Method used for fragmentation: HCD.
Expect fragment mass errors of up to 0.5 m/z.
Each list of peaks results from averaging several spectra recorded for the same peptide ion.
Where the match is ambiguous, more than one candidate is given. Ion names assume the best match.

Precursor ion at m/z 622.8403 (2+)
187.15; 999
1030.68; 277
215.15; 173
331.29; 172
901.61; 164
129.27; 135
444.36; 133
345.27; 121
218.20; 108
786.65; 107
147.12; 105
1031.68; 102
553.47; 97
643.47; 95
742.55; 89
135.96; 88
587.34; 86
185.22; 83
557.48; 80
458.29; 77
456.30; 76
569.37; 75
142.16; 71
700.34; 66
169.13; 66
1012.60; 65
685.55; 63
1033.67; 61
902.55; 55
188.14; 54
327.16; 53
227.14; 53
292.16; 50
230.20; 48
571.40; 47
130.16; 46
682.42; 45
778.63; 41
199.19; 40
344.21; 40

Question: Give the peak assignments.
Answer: 147.12 y1, 218.20 y2, 331.29 y3, 444.36 y4, 557.48 y5, 685.55 y6, 786.65 y7, 901.61 y8, 1030.68 y9, 215.15 b2, 344.21 b3, 1012.60 y9-H2O, 327.16 b3-NH3, 187.15 a2, 902.55 y8+i, 1031.68 y9+i

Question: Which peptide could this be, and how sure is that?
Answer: DVEDTQIILAK
Estimated confidence: 0.99

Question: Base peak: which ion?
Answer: The ion at m/z 187.15 is a2, corresponding to the first 2 residues (DV), charge 1+, minus CO.

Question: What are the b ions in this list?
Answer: b2 and b3.